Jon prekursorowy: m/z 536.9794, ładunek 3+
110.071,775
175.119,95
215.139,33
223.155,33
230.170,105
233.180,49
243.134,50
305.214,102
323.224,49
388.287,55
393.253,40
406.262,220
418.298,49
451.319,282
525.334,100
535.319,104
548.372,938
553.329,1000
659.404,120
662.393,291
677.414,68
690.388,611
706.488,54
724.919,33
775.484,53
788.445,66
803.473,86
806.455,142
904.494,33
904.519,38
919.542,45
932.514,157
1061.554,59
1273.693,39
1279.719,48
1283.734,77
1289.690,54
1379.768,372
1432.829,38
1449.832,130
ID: [+304.2071]-TFHIEEPK[+304.2071] (almost certain, 99%)
Theoretical neutral mass: 1607.9168 Da
Explained intensity: 79%
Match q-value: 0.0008
Taxon: Mus musculus
Observed mass: 1607.916 Da
Peak annotations:
451.319  y1
548.372  y2
677.414  y3
806.455  y4
919.542  y5
406.262  b1
553.329  b2
690.388  b3
803.473  b4
932.514  b5
1061.554  b6
659.404  y3-18
788.445  y4-18
535.319  b2-18
525.334  a2
662.393  a3
904.519  a5
215.139  internal-IE-28
243.134  internal-IE
110.071  imm(H)
305.214  tag ion

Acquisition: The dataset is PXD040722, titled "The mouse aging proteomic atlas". The origin of the sample is Mus musculus. Conditions of this sample: strain: C57BL/6J; genotype: wild type; mixed in run: ages 6, 15, 24 and 30 months. The protein sample was treated with trypsin for digestion. The peptides were measured on Orbitrap Fusion Lumos.